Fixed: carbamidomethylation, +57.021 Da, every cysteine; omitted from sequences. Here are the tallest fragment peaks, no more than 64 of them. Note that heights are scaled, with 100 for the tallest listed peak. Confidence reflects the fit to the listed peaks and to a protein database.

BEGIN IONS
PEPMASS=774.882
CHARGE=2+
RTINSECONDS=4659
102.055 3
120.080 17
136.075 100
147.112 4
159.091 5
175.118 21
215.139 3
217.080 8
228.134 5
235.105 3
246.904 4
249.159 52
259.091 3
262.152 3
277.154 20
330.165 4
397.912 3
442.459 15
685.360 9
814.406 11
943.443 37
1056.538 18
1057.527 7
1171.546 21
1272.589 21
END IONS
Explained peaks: immonium E at 102.055 | immonium F at 120.080 | immonium Y at 136.075 | y1 at 175.118 | internal-LT at 215.139 | internal-TD at 217.080 | internal-FS at 235.105 | a2 at 249.159 | internal-EE at 259.091 | y2 at 262.152 | b2 at 277.154 | internal-LTD at 330.165 | y5 at 685.360 | y6 at 814.406 | y7 at 943.443 | y8 at 1056.538 | y9 at 1171.546 | y10 at 1272.589
Peptide call: YLTDIEEYLFSR
Confidence in the match: 99%
Monoisotopic mass: 1547.7508 Da | Explained intensity: 89% | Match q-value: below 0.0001 | Order not shown by the fragments: Y1-L2, Y8-F10

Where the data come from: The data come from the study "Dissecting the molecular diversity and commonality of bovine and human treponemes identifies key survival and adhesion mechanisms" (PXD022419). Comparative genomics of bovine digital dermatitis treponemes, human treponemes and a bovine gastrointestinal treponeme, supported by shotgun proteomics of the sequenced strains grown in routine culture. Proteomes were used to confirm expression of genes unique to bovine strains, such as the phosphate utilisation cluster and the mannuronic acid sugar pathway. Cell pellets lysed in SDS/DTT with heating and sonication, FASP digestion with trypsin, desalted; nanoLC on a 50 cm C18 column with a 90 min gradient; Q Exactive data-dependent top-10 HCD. Conditions of this sample: material: cell pellet. Protease: trypsin. The peptides were measured on Q Exactive.